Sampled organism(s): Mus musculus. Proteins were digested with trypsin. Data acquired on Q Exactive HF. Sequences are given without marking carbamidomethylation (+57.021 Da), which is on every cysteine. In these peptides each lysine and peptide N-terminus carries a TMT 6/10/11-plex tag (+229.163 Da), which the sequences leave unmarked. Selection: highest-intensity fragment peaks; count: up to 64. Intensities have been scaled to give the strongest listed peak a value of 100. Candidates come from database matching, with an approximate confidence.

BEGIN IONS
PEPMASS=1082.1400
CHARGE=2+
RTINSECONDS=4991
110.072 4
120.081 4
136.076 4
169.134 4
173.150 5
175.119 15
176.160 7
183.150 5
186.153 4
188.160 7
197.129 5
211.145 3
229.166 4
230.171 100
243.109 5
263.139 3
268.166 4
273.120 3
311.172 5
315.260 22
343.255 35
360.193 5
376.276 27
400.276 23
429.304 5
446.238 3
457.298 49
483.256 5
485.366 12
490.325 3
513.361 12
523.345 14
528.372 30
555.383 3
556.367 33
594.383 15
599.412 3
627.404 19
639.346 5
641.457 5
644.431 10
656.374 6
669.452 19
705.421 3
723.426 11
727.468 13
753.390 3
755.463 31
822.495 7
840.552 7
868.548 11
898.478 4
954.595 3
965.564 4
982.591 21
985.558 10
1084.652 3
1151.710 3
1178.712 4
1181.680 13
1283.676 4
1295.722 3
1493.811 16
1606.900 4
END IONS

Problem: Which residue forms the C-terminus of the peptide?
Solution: Lysine, K.

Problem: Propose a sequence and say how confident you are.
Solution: LGINQINPVYVEAFK
Conf.: near certain, 99%

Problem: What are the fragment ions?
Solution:
mz,ion
376.276,y1
523.345,y2
594.383,y3
723.426,y4
822.495,y5
985.558,y6
1181.680,y8
1295.722,y9
343.255,b1
400.276,b2
513.361,b3
627.404,b4
755.463,b5
868.548,b6
982.591,b7
1178.712,b9
705.421,y4-18
965.564,b7-17
315.260,a1
485.366,a3
599.412,a4
727.468,a5
840.552,a6
954.595,a7
169.134,internal PV-28
197.129,internal PV
243.109,internal NQ
263.139,internal VY
311.172,internal NPV
360.193,internal PVY
120.081,imm(F)
136.076,imm(Y)
230.171,whole tag

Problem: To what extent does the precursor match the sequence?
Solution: The error is +6.9 ppm relative to the theoretical m/z of 1082.1325.

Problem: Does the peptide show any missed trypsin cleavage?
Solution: No.

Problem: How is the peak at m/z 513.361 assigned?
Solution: Ion: b3. m/z: 513.361. Corresponds to the first 3 residues (LGI), charge 1+.